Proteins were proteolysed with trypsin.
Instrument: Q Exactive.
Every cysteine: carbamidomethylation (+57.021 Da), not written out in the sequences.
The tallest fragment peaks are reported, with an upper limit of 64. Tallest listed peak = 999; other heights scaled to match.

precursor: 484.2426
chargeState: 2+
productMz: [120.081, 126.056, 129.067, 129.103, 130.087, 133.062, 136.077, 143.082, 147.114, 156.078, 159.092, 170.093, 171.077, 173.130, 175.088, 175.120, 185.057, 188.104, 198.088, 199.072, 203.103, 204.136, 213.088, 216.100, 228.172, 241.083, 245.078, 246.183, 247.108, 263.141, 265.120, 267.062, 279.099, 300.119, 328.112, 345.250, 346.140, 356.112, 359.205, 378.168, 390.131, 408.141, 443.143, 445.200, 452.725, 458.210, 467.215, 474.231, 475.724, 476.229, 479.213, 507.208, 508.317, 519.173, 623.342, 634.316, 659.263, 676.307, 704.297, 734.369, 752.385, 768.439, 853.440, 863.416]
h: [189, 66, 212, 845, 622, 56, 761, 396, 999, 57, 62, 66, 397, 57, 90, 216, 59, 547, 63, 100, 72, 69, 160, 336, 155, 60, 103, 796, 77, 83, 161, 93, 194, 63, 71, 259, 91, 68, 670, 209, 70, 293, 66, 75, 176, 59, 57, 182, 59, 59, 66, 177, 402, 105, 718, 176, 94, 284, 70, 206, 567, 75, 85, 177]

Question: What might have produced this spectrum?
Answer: NTEDYVVK
Confidence: near certain
Not ruled out: none

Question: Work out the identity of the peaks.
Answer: {"y1": 147.11, "y2": 246.18, "y3": 345.25, "y4": 508.32, "y5": 623.34, "y6": 752.39, "y7": 853.44, "b2": 216.10, "y1-H2O": 129.10, "y1-NH3": 130.09, "y2-H2O": 228.17, "y6-H2O": 734.37, "b2-H2O": 198.09, "b2-NH3": 199.07, "b3-NH3": 328.11, "b4-NH3": 443.14, "b6-H2O": 704.30, "a2": 188.10, "prec-NH3++": 475.72, "internal ED": 245.08, "internal YV": 263.14, "internal DY": 279.10, "internal DYV": 378.17, "internal EDY-H2O": 390.13, "internal EDY": 408.14, "imm Y": 136.08, "prec-NH3++ M+1": 476.23}

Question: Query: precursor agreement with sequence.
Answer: Calculated m/z 484.2402 implies an error of +5.0 ppm.

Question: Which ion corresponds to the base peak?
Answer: Peak at m/z 147.114, assigned y1: the last residue (K), charge 1+.